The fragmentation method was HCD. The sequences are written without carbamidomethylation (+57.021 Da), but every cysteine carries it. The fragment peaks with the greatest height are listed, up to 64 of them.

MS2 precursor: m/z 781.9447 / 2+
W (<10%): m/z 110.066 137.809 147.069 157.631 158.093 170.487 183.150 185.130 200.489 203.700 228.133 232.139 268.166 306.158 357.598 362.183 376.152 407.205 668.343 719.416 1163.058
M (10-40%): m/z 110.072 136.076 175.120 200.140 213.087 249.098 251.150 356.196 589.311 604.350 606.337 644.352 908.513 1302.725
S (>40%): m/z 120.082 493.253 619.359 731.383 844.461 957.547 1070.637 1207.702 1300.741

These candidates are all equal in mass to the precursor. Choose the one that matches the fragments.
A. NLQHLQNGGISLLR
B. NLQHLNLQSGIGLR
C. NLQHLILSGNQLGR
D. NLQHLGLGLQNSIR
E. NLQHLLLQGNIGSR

C, namely NLQHLILSGNQLGR.

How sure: almost certain
Annotated peaks:
m/z 175.120: y1
m/z 232.139: y2
m/z 644.352: y6
m/z 731.383: y7
m/z 844.461: y8
m/z 957.547: y9
m/z 1070.637: y10
m/z 1207.702: y11
m/z 604.350: y11 2+
m/z 228.133: b2
m/z 356.196: b3
m/z 493.253: b4
m/z 606.337: b5
m/z 719.416: b6
m/z 158.093: y1-NH3
m/z 589.311: b5-NH3
m/z 200.140: a2
m/z 251.150: int(HL)
m/z 110.072: imm H